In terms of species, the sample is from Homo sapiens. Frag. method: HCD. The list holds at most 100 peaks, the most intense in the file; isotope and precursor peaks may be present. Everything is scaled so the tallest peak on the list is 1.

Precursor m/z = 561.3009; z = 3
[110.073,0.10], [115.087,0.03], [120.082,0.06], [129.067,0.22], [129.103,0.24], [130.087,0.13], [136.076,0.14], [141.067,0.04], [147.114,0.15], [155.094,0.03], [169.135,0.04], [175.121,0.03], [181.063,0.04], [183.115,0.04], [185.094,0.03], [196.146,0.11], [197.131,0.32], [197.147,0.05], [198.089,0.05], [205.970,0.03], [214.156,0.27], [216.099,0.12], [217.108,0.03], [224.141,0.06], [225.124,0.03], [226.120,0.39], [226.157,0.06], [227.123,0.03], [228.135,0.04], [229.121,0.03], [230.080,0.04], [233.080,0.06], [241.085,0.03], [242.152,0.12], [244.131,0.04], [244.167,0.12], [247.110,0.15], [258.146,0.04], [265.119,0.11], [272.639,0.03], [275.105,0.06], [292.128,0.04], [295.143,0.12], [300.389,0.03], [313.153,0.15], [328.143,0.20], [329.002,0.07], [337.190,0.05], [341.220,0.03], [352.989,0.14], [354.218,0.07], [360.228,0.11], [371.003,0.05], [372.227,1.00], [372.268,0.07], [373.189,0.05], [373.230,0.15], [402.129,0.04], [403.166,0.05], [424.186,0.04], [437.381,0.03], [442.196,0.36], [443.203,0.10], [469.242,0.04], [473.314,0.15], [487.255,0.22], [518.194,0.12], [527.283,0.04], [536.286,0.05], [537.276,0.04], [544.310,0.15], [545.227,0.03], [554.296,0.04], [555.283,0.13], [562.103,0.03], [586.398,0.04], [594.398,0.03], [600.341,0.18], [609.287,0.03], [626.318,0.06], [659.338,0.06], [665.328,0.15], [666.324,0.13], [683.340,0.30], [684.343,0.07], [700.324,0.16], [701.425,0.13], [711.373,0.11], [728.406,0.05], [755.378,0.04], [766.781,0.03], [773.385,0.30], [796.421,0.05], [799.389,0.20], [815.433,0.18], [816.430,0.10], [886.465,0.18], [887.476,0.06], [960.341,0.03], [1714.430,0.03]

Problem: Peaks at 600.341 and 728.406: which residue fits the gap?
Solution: The spacing comes out at 128.065. That corresponds to glutamine (Q), residue mass 128.059.

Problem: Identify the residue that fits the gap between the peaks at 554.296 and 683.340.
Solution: A difference of 129.044 is observed; it matches glutamate (E), residue mass 129.043.

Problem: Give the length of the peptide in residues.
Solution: Length: 15 residues.

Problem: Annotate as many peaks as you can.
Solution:
  129.10 y1-H2O
  130.09 y1-NH3
  147.11 y1
  214.16 a2
  224.14 b2-H2O
  225.12 b2-NH3
  242.15 b2
  244.13 y4 2+
  258.15 y2-NH3
  295.14 internal-PSQ-H2O
  313.15 internal-PSQ
  354.22 y3-H2O
  372.23 y3
  373.23 y3 iso1
  442.20 internal-PSQE
  443.20 internal-PSQE iso1
  469.24 y4-H2O
  487.26 y4
  536.29 b5-H2O
  537.28 b5-NH3
  554.30 b5
  555.28 internal-PSQEL
  600.34 y5
  626.32 internal-PSQELA
  665.33 b6-H2O
  683.34 b6
  684.34 b6 iso1
  711.37 y6-NH3
  728.41 y6
  796.42 b7
  815.43 y7
  816.43 y7 iso1
  886.47 y8
  887.48 y8 iso1

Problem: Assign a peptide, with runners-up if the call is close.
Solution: QIPSQELASQIDPQK
Est. probability: 99%
Alternative assignments: nothing close

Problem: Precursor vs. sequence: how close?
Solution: With a calculated m/z of 561.2967, the error comes to +7.5 ppm.

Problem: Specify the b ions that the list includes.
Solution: b2, b5, b6 and b7.

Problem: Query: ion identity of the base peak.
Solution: m/z 372.227 is labelled y3, which refers to the last 3 residues (PQK), charge 1+.